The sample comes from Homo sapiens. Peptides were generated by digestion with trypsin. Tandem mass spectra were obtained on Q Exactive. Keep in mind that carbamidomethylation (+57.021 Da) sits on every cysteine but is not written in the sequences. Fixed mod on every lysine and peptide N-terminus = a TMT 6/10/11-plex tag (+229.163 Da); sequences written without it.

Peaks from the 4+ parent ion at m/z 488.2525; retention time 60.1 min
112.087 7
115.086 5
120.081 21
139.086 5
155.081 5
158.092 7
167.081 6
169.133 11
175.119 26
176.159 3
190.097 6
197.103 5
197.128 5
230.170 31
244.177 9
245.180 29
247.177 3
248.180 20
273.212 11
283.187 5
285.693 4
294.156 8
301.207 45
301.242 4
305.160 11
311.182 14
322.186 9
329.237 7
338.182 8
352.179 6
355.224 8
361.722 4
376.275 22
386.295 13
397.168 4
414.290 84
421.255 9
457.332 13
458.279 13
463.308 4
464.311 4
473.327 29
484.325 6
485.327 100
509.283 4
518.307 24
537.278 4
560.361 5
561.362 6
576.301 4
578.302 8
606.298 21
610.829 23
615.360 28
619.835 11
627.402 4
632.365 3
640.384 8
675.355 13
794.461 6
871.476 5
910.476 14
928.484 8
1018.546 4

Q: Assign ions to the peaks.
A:
175.12 y1
322.19 y2
421.26 y3
518.31 y4
615.36 y5
301.21 b1
414.29 b2
485.33 b3
632.37 b4
158.09 y1-NH3
305.16 y2-NH3
910.48 y8-H3PO4
610.83 y11-H3PO4(2+)
576.30 b9-NH3(2+)
273.21 a1
386.30 a2
457.33 a3
155.08 internal PG
169.13 internal PV-CO
197.13 internal PV
311.18 internal PGR
537.28 internal PGRPE
112.09 R-NH3 immonium
120.08 F immonium
230.17 whole tag

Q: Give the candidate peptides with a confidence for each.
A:
* ALAM[Oxidation]PGRPES[Phospho]PPVFR 99%